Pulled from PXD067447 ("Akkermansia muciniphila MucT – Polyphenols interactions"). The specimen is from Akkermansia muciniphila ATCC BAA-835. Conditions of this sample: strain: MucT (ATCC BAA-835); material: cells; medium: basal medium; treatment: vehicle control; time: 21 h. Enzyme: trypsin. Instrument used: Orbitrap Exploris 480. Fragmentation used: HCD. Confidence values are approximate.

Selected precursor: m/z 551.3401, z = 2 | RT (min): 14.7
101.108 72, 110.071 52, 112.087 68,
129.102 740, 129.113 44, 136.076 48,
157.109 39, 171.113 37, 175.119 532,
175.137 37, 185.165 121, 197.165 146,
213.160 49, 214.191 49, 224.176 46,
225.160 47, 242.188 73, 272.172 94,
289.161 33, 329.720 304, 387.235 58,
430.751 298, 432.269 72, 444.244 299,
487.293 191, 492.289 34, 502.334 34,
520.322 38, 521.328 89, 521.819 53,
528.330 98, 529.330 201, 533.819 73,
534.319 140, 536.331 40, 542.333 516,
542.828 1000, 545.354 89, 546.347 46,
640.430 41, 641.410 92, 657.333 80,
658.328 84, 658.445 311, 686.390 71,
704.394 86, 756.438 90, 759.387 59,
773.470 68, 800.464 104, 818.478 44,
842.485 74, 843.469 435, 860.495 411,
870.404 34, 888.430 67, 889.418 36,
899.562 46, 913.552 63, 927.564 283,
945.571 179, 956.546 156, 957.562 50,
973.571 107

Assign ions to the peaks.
[(175.119, "y1"), (432.269, "y3"), (545.354, "y4"), (658.445, "y5"), (329.720, "y5^2+"), (773.470, "y6"), (387.235, "y6^2+"), (860.495, "y7"), (430.751, "y7^2+"), (973.571, "y8"), (487.293, "y8^2+"), (242.188, "b2"), (444.244, "b4"), (927.564, "b8"), (157.109, "y1-H2O"), (528.330, "y4-NH3"), (640.430, "y5-H2O"), (641.410, "y5-NH3"), (756.438, "y6-NH3"), (842.485, "y7-H2O"), (843.469, "y7-NH3"), (956.546, "y8-NH3"), (224.176, "b2-H2O"), (225.160, "b2-NH3"), (101.108, "a1"), (214.191, "a2"), (899.562, "a8"), (542.333, "p-H2O^2+"), (542.828, "p-NH3^2+"), (112.087, "Imm-R-NH3"), (129.113, "Imm-R")]

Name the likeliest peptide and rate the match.
* KISDIITRR - 99%

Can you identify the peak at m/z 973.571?
m/z 973.571 is y8: the last 8 residues (ISDIITRR), charge 1+.

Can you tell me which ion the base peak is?
m/z 542.828: p-NH3^2+, the whole peptide after loss of ammonia.